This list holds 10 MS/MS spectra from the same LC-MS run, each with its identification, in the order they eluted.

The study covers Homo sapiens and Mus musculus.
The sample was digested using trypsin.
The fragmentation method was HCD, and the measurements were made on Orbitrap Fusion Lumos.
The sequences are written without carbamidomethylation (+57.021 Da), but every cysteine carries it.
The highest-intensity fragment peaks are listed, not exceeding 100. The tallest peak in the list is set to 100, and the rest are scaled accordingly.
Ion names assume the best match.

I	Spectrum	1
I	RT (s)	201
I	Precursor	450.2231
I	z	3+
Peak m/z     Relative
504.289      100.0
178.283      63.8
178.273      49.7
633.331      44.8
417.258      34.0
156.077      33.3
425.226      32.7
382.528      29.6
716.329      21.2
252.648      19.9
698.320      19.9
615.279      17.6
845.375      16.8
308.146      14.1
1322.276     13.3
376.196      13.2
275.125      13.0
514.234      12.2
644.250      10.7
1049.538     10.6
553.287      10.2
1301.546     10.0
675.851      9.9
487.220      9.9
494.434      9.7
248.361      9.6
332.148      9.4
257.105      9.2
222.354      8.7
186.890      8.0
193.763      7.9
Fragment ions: 252.65 y5++, 308.15 b6++, 417.26 y4+, 504.29 y5+, 514.23 b5+, 553.29 y10++, 615.28 b6+, 633.33 y6+, 698.32 b7-H2O+, 716.33 b7+, 845.38 b8+
Best candidate: DGARNTTESGGRK
Probability: 99%
Other contenders: none close
Mass error: -1.2 ppm; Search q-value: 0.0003; Neutral mass: 1347.647 Da

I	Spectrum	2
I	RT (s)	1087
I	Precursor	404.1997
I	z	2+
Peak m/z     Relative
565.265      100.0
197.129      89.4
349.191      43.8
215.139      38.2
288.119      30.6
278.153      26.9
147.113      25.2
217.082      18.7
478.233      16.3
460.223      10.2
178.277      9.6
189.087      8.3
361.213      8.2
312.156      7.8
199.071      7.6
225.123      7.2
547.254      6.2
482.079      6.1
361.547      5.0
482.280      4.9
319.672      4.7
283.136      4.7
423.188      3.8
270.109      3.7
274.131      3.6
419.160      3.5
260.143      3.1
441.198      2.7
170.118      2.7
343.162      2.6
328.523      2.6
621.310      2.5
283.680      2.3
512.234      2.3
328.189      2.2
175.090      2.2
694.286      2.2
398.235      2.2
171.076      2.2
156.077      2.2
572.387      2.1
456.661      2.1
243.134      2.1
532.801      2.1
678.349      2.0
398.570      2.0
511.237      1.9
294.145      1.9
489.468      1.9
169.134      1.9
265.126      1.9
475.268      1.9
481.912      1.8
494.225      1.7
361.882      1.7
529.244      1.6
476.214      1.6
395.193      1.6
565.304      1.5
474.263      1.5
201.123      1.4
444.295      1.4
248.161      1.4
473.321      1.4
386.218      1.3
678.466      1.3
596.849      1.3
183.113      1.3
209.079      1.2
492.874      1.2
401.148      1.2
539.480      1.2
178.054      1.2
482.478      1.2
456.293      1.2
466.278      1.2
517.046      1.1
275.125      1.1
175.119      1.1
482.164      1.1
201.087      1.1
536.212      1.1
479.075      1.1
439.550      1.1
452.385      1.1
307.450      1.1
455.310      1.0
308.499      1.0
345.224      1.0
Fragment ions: 147.11 y1+, 183.11 internal-IS-H2O, 189.09 internal-SE-CO, 199.07 internal-SE-H2O, 201.09 internal-EA, 201.12 internal-IS, 215.14 a2+, 217.08 internal-SE, 225.12 b2-H2O+, 243.13 b2+, 260.14 y2-H2O+, 270.11 internal-SEA-H2O, 274.13 y5-H2O++, 278.15 y2+, 283.14 y5++, 288.12 internal-SEA, 312.16 b3-H2O+, 349.19 y3+, 395.19 precursor-H2O++, 419.16 internal-SEAM, 441.20 b4-H2O+, 460.22 y4-H2O+, 478.23 y4+, 512.23 b5-H2O+, 547.25 y5-H2O+, 565.27 y5+, 678.35 y6+
Best candidate: EISEAMK
Probability: 99%
Other contenders: none close
Mass error: +0.5 ppm; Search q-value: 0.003; Taxon: Homo sapiens; Neutral mass: 806.385 Da

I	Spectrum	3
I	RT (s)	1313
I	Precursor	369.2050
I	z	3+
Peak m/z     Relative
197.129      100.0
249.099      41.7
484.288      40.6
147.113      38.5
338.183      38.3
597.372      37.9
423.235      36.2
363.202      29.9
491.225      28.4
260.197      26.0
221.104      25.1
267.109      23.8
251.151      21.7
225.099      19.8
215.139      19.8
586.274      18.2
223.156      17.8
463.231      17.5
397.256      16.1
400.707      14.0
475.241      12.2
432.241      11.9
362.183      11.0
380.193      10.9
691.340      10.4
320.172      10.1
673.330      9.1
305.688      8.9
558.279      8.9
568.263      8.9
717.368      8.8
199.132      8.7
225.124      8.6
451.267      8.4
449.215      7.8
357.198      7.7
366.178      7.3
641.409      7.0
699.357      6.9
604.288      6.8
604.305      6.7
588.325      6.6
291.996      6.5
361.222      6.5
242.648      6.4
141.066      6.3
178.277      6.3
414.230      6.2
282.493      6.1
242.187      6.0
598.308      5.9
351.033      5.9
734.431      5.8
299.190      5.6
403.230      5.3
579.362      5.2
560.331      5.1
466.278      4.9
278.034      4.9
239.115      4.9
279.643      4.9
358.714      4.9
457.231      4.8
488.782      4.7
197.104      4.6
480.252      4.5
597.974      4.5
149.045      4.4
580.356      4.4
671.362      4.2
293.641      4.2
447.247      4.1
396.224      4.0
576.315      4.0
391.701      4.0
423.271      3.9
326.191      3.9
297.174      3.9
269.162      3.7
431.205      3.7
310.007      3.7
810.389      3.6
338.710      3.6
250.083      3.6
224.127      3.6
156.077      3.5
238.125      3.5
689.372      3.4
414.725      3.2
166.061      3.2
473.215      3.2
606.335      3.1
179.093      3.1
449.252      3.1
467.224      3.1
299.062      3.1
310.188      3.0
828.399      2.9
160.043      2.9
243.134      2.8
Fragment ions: 147.11 y1+, 199.13 y3++, 215.14 a2+, 225.12 b2-H2O+, 242.19 y2-H2O+, 242.65 y4++, 243.13 b2+, 260.20 y2+, 299.19 y5++, 320.17 internal-HLS-H2O, 326.19 y8+++, 338.18 internal-HLS, 358.71 y6-H2O++, 362.18 internal-LEH-H2O, 363.20 precursor-H2O+++, 380.19 internal-LEH, 397.26 y3+, 423.24 y7-H2O++, 432.24 y7++, 451.27 internal-LSHI, 466.28 y4-H2O+, 467.22 internal-EHLS, 475.24 internal-HLSH, 480.25 b8++, 484.29 y4+, 488.78 y8++, 491.23 b4-H2O+, 579.36 y5-H2O+, 597.37 y5+, 604.31 b5-H2O+, 691.34 b6-H2O+, 734.43 y6+, 828.40 b7-H2O+
Best candidate: ELEHLSHIK
Probability: 99%
Other contenders: none close
Mass error: +0.4 ppm; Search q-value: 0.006; Neutral mass: 1104.593 Da

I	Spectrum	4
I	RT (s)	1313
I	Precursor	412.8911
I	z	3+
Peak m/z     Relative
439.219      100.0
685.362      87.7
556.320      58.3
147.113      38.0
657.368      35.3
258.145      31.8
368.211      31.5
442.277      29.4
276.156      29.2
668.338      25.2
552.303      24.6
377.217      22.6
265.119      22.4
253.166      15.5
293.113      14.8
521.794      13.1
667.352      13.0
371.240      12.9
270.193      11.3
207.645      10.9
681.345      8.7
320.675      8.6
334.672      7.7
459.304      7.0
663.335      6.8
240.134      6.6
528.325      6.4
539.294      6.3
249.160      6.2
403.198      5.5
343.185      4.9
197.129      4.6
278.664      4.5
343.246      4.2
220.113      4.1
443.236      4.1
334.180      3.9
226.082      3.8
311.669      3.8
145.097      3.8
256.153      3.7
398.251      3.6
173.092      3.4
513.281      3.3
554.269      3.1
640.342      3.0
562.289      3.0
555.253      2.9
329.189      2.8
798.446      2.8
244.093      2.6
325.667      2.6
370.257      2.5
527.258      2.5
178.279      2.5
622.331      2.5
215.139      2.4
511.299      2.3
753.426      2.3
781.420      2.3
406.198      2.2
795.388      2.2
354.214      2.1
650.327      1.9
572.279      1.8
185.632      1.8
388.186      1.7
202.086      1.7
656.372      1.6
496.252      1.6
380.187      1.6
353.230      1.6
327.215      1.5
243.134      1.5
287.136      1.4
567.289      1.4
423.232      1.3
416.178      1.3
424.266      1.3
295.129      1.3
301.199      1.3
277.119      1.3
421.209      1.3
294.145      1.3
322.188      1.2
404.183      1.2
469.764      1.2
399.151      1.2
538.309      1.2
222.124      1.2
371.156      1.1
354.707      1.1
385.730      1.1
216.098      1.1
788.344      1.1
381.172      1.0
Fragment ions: 145.10 internal-TA-CO, 147.11 y1+, 173.09 internal-TA, 215.14 internal-EI-CO, 216.10 internal-NE-CO, 220.11 y3++, 226.08 internal-NE-H2O, 243.13 internal-EI, 244.09 internal-NE, 253.17 b2-NH3+, 258.15 y2-H2O+, 265.12 internal-YE-CO, 270.19 b2+, 276.16 y2+, 278.66 b5++, 287.14 internal-TAN, 293.11 internal-YE, 334.18 b6-H2O++, 334.67 b6-NH3++, 343.19 b6++, 343.25 a3+, 353.23 b3-H2O+, 354.21 b3-NH3+, 371.24 b3+, 388.19 internal-EIY-H2O, 406.20 internal-EIY, 416.18 internal-TANE, 421.21 y3-H2O+, 424.27 b4-H2O+, 439.22 y3+, 442.28 b4+, 443.24 internal-RTAN, 528.33 a5+, 538.31 b5-H2O+, 539.29 b5-NH3+, 552.30 y4+, 556.32 b5+, 562.29 y9++, 657.37 a6+, 663.34 y5-H2O+, 667.35 b6-H2O+, 668.34 b6-NH3+, 681.35 y5+, 685.36 b6+, 781.42 b7-NH3+, 795.39 y6+, 798.45 b7+
Best candidate: LRTANEIYEK
Probability: 99%
Other contenders: none close
Mass error: +0.4 ppm; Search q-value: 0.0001; Neutral mass: 1235.651 Da

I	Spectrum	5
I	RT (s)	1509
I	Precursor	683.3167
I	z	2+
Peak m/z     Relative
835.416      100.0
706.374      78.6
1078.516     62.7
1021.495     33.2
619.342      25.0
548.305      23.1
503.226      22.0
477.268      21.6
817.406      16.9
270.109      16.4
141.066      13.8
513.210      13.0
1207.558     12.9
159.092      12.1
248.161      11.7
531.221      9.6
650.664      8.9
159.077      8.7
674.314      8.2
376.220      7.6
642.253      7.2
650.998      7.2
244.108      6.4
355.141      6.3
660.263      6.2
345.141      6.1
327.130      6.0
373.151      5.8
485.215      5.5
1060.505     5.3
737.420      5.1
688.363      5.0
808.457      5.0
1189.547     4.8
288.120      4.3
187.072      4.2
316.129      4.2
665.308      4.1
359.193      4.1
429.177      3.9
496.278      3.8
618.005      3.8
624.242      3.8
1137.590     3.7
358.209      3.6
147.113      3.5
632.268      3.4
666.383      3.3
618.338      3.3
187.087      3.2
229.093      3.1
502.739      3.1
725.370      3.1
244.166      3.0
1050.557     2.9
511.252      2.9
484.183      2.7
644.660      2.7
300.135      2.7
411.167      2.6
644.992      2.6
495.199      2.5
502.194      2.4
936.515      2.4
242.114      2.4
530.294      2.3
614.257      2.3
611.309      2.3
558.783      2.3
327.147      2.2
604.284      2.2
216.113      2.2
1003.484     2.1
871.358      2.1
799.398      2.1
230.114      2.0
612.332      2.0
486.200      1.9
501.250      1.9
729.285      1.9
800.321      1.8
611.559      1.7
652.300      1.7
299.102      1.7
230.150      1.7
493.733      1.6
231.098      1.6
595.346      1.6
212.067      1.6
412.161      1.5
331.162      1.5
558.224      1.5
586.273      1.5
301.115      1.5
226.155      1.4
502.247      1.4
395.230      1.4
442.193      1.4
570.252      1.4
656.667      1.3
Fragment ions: 141.07 b2-H2O+, 147.11 y1+, 159.08 b2+, 159.09 immonium W, 187.07 internal-EG, 216.11 internal-GW-CO, 230.11 internal-TQ, 230.15 y2-H2O+, 231.10 internal-TE, 244.11 internal-GW, 248.16 y2+, 270.11 b3-H2O+, 288.12 b3+, 316.13 internal-WE, 327.13 b4-H2O+, 331.16 internal-TQT, 345.14 b4+, 355.14 internal-EGW-H2O, 358.21 y3-H2O+, 359.19 y3-NH3+, 373.15 internal-EGW, 376.22 y3+, 477.27 y4+, 502.19 internal-EGWE, 502.25 y9-H2O++, 502.74 y9-NH3++, 503.23 a5+, 511.25 y9++, 513.21 b5-H2O+, 530.29 y5-H2O+, 531.22 b5+, 548.31 y5+, 604.28 y11++, 619.34 y6+, 632.27 a6+, 642.25 b6-H2O+, 660.26 b6+, 674.31 precursor-H2O++, 688.36 y7-H2O+, 706.37 y7+, 729.29 b7-H2O+, 800.32 b8-H2O+, 817.41 y8-H2O+, 835.42 y8+, 871.36 b9-H2O+, 1003.48 y9-H2O+, 1021.50 y9+, 1060.51 y10-H2O+, 1078.52 y10+, 1189.55 y11-H2O+, 1207.56 y11+
Best candidate: GTEGWESAATQTK
Probability: 99%
Other contenders: none close
Mass error: -1.4 ppm; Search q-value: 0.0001; Neutral mass: 1364.619 Da

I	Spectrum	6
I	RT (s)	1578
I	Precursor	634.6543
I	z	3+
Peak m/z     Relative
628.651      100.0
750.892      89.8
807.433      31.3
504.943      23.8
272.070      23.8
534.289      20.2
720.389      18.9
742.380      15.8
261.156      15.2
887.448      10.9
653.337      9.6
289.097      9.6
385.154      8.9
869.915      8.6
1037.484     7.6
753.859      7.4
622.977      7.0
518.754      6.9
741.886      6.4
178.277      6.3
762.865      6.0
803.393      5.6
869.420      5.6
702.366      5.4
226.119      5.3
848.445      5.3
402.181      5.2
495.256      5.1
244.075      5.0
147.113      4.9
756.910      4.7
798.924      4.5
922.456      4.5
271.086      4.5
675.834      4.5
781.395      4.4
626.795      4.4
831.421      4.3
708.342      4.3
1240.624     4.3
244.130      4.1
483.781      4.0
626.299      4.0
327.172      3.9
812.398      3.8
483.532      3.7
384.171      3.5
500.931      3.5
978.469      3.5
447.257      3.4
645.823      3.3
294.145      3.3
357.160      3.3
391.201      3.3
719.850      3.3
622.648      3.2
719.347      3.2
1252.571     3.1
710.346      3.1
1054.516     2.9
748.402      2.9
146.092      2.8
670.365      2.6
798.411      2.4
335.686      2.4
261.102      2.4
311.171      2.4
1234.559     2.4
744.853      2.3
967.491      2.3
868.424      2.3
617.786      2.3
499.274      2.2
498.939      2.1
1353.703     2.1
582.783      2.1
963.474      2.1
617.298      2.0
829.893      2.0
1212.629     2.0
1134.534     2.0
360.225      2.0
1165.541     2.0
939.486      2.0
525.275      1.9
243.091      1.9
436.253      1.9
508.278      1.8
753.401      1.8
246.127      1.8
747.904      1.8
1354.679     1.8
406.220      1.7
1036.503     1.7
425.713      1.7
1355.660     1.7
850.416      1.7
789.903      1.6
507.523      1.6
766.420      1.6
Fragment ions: 147.11 y1+, 244.13 y2-NH3+, 261.10 a2+, 261.16 y2+, 271.09 b2-H2O+, 272.07 b2-NH3+, 289.10 b2+, 360.23 y3+, 384.17 b3-H2O+, 385.15 b3-NH3+, 402.18 b3+, 447.26 y4+, 500.93 y14+++, 518.75 b9-H2O++, 534.29 y5+, 582.78 b10-H2O++, 626.30 b11-H2O++, 626.80 b11-NH3++, 628.65 precursor-H2O+++, 645.82 y12++, 653.34 internal-PLRGND, 675.83 b12-H2O++, 702.37 y13++, 719.35 b13-H2O++, 719.85 b13-H2O++ 13C, 720.39 y7+, 741.89 y14-H2O++, 742.38 y14-NH3++, 750.89 y14++, 762.87 b14-H2O++, 798.92 y15-NH3++, 807.43 y15++, 812.40 b15-H2O++, 831.42 y8-NH3+, 848.45 y8+, 869.42 b16-H2O++, 869.92 b16-NH3++, 887.45 y16++, 922.46 b8-NH3+, 939.49 b8+, 963.47 y9+, 1036.50 b9-H2O+, 1037.48 b9-NH3+, 1054.52 b9+, 1134.53 y11+, 1165.54 b10-NH3+, 1252.57 b11-NH3+
Best candidate: QCLPLRGNDQSVSSVNK
Probability: 99%
Other contenders: none close
Mass error: -0.8 ppm; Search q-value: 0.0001; Taxon: Homo sapiens; Neutral mass: 1900.941 Da

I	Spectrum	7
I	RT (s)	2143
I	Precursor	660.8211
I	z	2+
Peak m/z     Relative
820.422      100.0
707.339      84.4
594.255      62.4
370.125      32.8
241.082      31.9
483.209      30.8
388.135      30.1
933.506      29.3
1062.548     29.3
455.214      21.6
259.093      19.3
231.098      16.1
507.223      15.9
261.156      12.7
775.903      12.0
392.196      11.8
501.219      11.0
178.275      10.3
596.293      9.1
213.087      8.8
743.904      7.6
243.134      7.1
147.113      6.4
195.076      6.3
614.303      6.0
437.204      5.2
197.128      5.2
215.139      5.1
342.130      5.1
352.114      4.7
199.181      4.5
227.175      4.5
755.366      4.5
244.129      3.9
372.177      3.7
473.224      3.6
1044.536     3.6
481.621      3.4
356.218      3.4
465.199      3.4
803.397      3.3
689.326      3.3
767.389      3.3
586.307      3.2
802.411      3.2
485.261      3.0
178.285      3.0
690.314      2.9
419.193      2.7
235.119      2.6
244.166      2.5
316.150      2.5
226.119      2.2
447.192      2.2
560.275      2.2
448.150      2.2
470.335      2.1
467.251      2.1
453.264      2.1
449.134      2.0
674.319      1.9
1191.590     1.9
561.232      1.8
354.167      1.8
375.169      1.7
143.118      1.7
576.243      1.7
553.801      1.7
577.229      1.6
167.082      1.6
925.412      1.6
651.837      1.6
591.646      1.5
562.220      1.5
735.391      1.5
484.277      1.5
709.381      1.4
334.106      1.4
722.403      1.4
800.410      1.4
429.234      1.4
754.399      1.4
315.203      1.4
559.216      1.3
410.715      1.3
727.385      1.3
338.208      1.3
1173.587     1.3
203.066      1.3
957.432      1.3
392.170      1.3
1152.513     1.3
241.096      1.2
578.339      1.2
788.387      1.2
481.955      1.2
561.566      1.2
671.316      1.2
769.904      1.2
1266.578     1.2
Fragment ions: 147.11 y1+, 199.18 internal-IL-CO, 203.07 internal-SD, 215.14 internal-EI-CO, 227.18 internal-IL, 231.10 a2+, 241.08 b2-H2O+, 243.13 internal-EI, 244.13 y2-NH3+, 259.09 b2+, 261.16 y2+, 316.15 internal-LSD, 334.11 internal-SDM, 338.21 internal-EIL-H2O, 354.17 internal-EEI-H2O, 356.22 internal-EIL, 370.13 b3-H2O+, 372.18 internal-EEI, 375.17 y3-NH3+, 388.14 b3+, 392.20 y3+, 410.72 y7++, 429.23 internal-LLSD, 447.19 internal-LSDM, 448.15 internal-SDMN, 473.22 a4+, 483.21 b4-H2O+, 485.26 internal-EEIL, 501.22 b4+, 507.22 y4+, 576.24 y5-H2O+, 577.23 y5-NH3+, 586.31 a5+, 594.26 y5+, 614.30 b5+, 689.33 y6-H2O+, 690.31 y6-NH3+, 707.34 y6+, 709.38 b6-H2O+, 727.39 b6+, 802.41 y7-H2O+, 803.40 y7-NH3+, 820.42 y7+, 933.51 y8+, 1044.54 y9-H2O+, 1062.55 y9+, 1173.59 y10-H2O+, 1191.59 y10+
Best candidate: EEEILLSDMNK
Probability: 99%
Other contenders: none close
Mass error: -0.2 ppm; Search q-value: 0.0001; Taxon: Homo sapiens; Neutral mass: 1319.628 Da

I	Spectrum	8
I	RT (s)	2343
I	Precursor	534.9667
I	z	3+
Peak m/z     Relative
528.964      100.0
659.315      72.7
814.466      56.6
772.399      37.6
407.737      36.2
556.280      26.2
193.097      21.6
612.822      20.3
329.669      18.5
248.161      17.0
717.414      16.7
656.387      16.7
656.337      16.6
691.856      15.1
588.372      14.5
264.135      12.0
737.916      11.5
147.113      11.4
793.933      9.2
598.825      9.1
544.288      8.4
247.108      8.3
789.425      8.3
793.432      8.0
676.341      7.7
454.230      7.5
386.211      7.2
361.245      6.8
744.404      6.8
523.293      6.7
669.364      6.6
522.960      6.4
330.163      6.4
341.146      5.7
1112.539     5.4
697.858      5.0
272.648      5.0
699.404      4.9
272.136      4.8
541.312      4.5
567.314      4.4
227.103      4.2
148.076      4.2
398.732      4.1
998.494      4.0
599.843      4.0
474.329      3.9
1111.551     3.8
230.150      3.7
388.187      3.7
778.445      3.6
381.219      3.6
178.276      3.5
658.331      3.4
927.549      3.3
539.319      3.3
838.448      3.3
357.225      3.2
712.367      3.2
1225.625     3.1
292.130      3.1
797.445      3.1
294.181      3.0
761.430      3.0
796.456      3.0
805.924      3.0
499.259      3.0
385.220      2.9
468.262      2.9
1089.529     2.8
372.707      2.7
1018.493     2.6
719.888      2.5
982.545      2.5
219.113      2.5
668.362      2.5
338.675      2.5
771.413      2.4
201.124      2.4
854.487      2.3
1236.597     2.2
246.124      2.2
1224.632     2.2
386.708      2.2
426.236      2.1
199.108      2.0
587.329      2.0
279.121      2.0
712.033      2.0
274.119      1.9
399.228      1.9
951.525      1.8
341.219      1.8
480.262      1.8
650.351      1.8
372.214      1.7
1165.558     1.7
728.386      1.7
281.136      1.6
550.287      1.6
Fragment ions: 147.11 y1+, 199.11 internal-PE-CO, 227.10 internal-PE, 230.15 y2-H2O+, 248.16 y2+, 264.14 a2+, 272.14 internal-RD, 272.65 b4-NH3++, 274.12 b2-H2O+, 292.13 b2+, 329.67 b5-H2O++, 330.16 b5-NH3++, 338.68 b5++, 341.15 internal-PEN, 341.22 internal-NLL, 361.25 y3+, 385.22 internal-LRD, 386.21 b6-H2O++, 388.19 b3-NH3+, 398.73 y7-H2O++, 399.23 y7-NH3++, 407.74 y7++, 454.23 internal-LPEN, 474.33 y4+, 499.26 b8-H2O++, 528.96 precursor-H2O+++, 544.29 b4-NH3+, 556.28 b9-H2O++, 567.31 internal-PENLL, 588.37 y5+, 599.84 y10++, 612.82 b10-H2O++, 656.39 y11++, 658.33 b5-H2O+, 659.32 b5-NH3+, 668.36 internal-PENLLT, 669.36 b11-H2O++, 676.34 b5+, 699.40 y6-H2O+, 717.41 y6+, 719.89 b12-H2O++, 737.92 y12++, 761.43 a6+, 771.41 b6-H2O+, 772.40 b6-NH3+, 789.43 b6+, 796.46 y7-H2O+, 797.45 y7-NH3+, 814.47 y7+, 927.55 y8+, 998.49 b8-NH3+, 1111.55 b9-H2O+, 1112.54 b9-NH3+, 1224.63 b10-H2O+, 1225.63 b10-NH3+
Best candidate: QYLRDLPENLLTK
Probability: 99%
Other contenders: none close
Mass error: +0.4 ppm; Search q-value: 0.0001; Neutral mass: 1601.878 Da

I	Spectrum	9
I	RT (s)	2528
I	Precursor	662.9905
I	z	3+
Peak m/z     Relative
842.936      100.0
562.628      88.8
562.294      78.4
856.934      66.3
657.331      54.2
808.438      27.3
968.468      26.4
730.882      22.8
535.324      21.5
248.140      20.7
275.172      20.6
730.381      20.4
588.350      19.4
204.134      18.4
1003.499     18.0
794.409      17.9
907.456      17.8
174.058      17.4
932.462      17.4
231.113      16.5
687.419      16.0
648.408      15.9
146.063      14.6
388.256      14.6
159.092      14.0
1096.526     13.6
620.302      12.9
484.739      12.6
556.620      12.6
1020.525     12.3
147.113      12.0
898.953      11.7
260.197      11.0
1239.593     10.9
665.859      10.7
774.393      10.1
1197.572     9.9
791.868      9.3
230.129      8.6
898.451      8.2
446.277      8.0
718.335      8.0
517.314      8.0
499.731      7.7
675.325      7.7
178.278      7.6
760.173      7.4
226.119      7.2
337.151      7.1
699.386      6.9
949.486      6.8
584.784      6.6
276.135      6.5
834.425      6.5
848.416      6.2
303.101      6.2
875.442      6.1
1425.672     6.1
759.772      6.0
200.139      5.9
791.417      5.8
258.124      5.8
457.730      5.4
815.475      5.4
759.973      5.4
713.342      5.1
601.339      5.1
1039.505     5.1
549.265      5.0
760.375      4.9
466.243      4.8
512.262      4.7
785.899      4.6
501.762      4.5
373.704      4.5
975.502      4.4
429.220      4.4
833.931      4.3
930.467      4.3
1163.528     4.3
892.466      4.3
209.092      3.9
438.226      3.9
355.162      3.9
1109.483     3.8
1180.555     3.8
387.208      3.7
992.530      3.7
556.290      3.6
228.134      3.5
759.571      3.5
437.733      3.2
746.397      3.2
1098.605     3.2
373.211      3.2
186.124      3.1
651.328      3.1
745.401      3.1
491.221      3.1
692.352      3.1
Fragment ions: 146.06 a1+, 147.11 y1+, 159.09 immonium W, 174.06 b1+, 260.20 y2+, 303.10 b2+, 337.15 internal-EPQ-H2O, 355.16 internal-EPQ, 446.28 y3+, 517.31 y4+, 562.29 y14+++, 562.63 y14+++ 13C, 588.35 y5+, 601.34 y10++, 665.86 y11++, 687.42 y6+, 730.38 y12++, 730.88 y12++ 13C, 785.90 y13-NH3++, 794.41 y13++, 815.48 y7+, 833.93 y14-H2O++, 834.43 y14-NH3++, 842.94 y14++, 898.45 y15-H2O++, 898.95 y15-H2O++ 13C, 907.46 y15++
Best candidate: [Acetyl]-MEPQEERETQVAAWLK
Probability: 99%
Other contenders: none close
Mass error: -1.0 ppm; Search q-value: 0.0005; Taxon: Homo sapiens; Neutral mass: 1985.950 Da
Probably co-isolated: QFPRYVTGACCLFLAGK [z=3] - 204.13 y2+, 275.17 y3+, 276.14 b2+, 388.26 y4+, 535.32 y5+, 648.41 y6+, 692.35 b5+, 791.42 b6+, 808.44 y7+, 892.47 b7+, 949.49 b8+, 968.47 y8+, 1020.53 b9+, 1039.51 y9+, 1096.53 y10+, 1180.56 b10+, 1197.57 y11+

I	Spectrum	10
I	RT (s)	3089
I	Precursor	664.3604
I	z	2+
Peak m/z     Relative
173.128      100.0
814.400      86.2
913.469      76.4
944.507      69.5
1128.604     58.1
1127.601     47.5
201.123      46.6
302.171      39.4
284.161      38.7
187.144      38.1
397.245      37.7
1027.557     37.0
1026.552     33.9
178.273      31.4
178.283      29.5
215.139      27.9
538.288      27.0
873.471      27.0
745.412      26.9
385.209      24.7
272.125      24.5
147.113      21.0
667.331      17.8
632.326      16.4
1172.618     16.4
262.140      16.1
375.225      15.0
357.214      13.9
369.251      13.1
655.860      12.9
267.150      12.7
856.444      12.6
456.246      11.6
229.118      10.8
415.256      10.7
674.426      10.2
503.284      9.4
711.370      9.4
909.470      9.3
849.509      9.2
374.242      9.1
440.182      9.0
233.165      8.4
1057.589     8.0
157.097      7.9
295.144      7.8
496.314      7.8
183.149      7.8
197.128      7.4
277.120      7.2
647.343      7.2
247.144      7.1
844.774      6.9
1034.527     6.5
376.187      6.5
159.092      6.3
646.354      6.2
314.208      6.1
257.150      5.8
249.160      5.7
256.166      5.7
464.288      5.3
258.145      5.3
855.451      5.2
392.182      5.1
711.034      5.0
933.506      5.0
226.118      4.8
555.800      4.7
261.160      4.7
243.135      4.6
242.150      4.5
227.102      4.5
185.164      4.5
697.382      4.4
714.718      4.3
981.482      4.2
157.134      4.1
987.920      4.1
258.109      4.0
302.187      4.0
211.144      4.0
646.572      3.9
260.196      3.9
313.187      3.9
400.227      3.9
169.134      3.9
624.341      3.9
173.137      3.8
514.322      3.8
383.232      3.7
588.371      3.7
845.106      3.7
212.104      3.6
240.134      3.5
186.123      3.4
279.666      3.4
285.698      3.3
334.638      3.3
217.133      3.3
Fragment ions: 147.11 y1+, 173.13 a2+, 187.14 internal-LT-CO, 197.13 internal-LT-H2O, 201.12 b2+, 215.14 internal-LT, 229.12 internal-LD, 247.14 internal-VF, 262.14 y2+, 277.12 internal-FE, 284.16 b3-H2O+, 302.17 b3+, 314.21 internal-TLV, 357.21 y3-H2O+, 375.23 y3+, 376.19 internal-VFE, 392.18 internal-YLD, 397.25 b4-H2O+, 415.26 b4+, 440.18 internal-FEY, 496.31 b5-H2O+, 514.32 b5+, 538.29 y4+, 667.33 y5+, 814.40 y6+, 913.47 y7+, 1026.55 y8+, 1027.56 y8+ 13C, 1127.60 y9+, 1128.60 y9+ 13C
Best candidate: SLTLVFEYLDK
Probability: 99%
Other contenders: none close
Mass error: -0.7 ppm; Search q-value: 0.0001; Neutral mass: 1326.706 Da